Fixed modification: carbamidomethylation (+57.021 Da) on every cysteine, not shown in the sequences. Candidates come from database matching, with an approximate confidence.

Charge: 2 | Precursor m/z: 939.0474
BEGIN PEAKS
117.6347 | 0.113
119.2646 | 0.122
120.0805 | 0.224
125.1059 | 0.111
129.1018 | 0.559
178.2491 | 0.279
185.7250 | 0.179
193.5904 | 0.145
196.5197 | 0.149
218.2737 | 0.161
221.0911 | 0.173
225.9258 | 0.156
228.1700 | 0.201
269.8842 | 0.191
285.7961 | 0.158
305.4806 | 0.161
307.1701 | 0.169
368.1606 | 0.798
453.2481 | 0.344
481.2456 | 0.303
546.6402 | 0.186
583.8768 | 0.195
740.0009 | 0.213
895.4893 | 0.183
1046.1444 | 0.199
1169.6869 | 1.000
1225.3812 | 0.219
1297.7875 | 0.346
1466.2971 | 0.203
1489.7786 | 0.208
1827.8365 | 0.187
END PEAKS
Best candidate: YGFIVKPEANKLEIKK
Probability: 90%
PTMs: none; Formula: C89H145N21O23; Theoretical neutral mass: 1876.0822 Da; Bond coverage: 6 of 15; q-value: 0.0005; From protein: Large ribosomal subunit protein uL23 (rplW, A0A2A6ED28); Neutral mass: 1876.080 Da; Residues whose order the peaks leave open: Y1-G2, P7-E13, I14-K16
Peak identities: y10 at 1169.6869 | b3 at 368.1606 | y1-H2O at 129.1018 | y11 at 1297.7875 | a4 at 453.2481 | b4 at 481.2456 | immonium F at 120.0805 | b13 at 1489.7786 | b2 at 221.0911

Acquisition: Sampled organism(s): Prevotella intermedia ATCC 25611 = DSM 20706. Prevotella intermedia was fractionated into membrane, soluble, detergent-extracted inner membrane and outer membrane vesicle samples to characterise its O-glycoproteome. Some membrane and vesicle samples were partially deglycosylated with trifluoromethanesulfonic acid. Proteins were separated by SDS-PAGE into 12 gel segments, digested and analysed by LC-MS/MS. Sample details: strain: ATCC 25611. Enzyme: trypsin. Instrument: Orbitrap Fusion Lumos.